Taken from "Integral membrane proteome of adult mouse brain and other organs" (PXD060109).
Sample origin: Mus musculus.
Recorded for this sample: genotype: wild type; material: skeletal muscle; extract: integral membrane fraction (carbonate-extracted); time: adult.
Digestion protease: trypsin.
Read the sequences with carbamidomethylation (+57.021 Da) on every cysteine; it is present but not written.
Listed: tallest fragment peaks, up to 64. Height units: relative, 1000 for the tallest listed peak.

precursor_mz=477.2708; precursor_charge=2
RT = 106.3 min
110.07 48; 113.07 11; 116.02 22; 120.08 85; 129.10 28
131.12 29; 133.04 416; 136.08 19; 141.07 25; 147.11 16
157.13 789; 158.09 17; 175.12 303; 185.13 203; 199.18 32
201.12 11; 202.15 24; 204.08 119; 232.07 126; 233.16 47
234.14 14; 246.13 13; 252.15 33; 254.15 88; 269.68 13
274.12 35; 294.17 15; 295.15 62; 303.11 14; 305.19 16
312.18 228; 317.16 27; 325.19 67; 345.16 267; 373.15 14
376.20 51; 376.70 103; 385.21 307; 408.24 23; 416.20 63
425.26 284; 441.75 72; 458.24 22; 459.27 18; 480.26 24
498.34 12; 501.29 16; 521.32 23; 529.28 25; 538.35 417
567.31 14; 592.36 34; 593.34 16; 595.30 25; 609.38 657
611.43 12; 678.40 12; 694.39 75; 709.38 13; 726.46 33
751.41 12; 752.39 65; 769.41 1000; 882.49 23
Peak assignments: 175.12 [y1] | 312.18 [y2] | 425.26 [y3] | 538.35 [y4] | 269.68 [y4++] | 609.38 [y5] | 305.19 [y5++] | 769.41 [y6] | 385.21 [y6++] | 882.49 [y7] | 441.75 [y7++] | 185.13 [b2] | 345.16 [b3] | 416.20 [b4] | 529.28 [b5] | 158.09 [y1-NH3] | 294.17 [y2-H2O] | 295.15 [y2-NH3] | 408.24 [y3-NH3] | 521.32 [y4-NH3] | 592.36 [y5-NH3] | 752.39 [y6-NH3] | 376.70 [y6-NH3++] | 157.13 [a2] | 317.16 [a3] | 501.29 [a5] | 204.08 [int. CA-CO] | 232.07 [int. CA] | 246.13 [int. LC-CO] | 274.12 [int. LC] | 458.24 [int. LCAL] | 110.07 [immonium H] | 133.04 [immonium C(cam)]
Leading candidate: ALCALIHR
Probability correct: 99%
Theoretical neutral mass: 952.5277 Da; Matched intensity: 87%; Neutral mass: 952.527 Da; Termini: one end was not made by the enzyme